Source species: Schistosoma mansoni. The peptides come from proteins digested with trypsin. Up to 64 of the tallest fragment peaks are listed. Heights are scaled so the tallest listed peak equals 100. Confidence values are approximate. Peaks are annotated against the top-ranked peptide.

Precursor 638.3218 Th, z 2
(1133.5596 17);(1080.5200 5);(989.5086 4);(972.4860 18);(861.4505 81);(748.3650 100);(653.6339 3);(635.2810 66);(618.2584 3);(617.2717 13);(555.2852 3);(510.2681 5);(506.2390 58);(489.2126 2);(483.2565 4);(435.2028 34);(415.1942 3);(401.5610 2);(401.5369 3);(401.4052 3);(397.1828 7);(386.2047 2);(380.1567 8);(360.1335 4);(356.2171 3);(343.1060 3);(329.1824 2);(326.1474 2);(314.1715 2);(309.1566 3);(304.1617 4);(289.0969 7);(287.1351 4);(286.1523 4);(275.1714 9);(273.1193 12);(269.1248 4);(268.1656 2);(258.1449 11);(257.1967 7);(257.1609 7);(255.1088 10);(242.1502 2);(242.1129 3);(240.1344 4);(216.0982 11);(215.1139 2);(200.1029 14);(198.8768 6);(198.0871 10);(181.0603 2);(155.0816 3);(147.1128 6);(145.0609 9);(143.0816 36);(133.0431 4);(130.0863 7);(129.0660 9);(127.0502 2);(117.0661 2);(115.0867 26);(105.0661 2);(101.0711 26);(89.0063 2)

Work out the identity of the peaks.
- 147.1128: y1 +K
- 275.1714: y2 +Q
- 435.2028: y3 +C(cam)
- 506.2390: y4 +A
- 635.2810: y5 +E
- 748.3650: y6 +L
- 861.4505: y7 +L
- 989.5086: y8 +Q
- 1133.5596: y10 +GS
- 143.0816: b2 +AA
- 200.1029: b3 +G
- 287.1351: b4 +S
- 415.1942: b5 +Q
- 130.0863: y1-NH3
- 257.1609: y2-H2O
- 258.1449: y2-NH3
- 489.2126: y4-NH3
- 617.2717: y5-H2O
- 618.2584: y5-NH3
- 972.4860: y8-NH3
- 269.1248: b4-H2O
- 397.1828: b5-H2O
- 510.2681: b6-H2O
- 115.0867: a2
- 117.0661: internal GS-CO
- 127.0502: internal GS-H2O
- 129.0660: internal AG
- 145.0609: internal GS
- 198.0871: internal SQ-H2O
- 216.0982: internal SQ
- 242.1502: internal QL
- 255.1088: internal GSQ-H2O
- 273.1193: internal GSQ
- 289.0969: internal C(cam)Q
- 314.1715: internal LEA
- 329.1824: internal SQL
- 356.2171: internal LLE
- 360.1335: internal AC(cam)Q
- 386.2047: internal GSQL
- 101.0711: immonium Q
- 133.0431: immonium C(cam)

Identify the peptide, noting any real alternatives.
AAGSQLLEAC(cam)QK (99%)

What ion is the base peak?
m/z: 748.3650 | Ion: y6 | Description: the last 6 residues (LEACQK), charge 1+

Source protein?
Macro domain-containing protein (G4V946), residues 65 to 76.

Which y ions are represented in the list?
y1, y2, y3, y4, y5, y6, y7, y8 and y10.